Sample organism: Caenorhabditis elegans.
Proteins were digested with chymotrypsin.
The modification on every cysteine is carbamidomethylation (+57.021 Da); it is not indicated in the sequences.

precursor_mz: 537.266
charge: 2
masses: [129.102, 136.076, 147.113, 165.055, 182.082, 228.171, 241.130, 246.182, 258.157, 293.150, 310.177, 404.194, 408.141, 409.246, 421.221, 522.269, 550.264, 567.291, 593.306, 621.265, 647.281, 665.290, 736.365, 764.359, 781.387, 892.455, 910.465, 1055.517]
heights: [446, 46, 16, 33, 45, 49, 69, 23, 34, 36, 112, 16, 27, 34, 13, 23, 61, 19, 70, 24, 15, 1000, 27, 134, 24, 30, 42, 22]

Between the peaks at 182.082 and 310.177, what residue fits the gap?
The step is 128.095; lysine (K) has residue mass 128.095 and matches it.

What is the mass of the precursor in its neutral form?
1072.517 Da, calculated as (m/z − 1.00728) × 2.

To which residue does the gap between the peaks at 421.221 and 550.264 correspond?
Subtraction gives 129.043, which matches the residue mass of glutamate (E) (129.043).

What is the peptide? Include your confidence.
TRYEDVKY
Confidence: firm

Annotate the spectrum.
- 665.290: b5
- 764.359: b6
- 310.177: y2
- 241.130: b2-NH3
- 550.264: b4
- 228.171: int(VK)
- 136.076: Imm-Y
- 182.082: y1
- 293.150: y2-NH3
- 258.157: b2
- 409.246: y3
- 892.455: b7
- 736.365: a6
- 408.141: int(YED)
- 522.269: a4
- 404.194: b3-NH3
- 647.281: b5-H2O
- 421.221: b3

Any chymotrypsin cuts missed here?
1 left uncut: after Y3.

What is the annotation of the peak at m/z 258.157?
m/z 258.157 = b2; the first 2 residues (TR), charge 1+.

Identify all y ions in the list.
y1, y2 and y3.

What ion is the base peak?
The identity of the m/z 665.290 peak is b5: the first 5 residues (TRYED), charge 1+.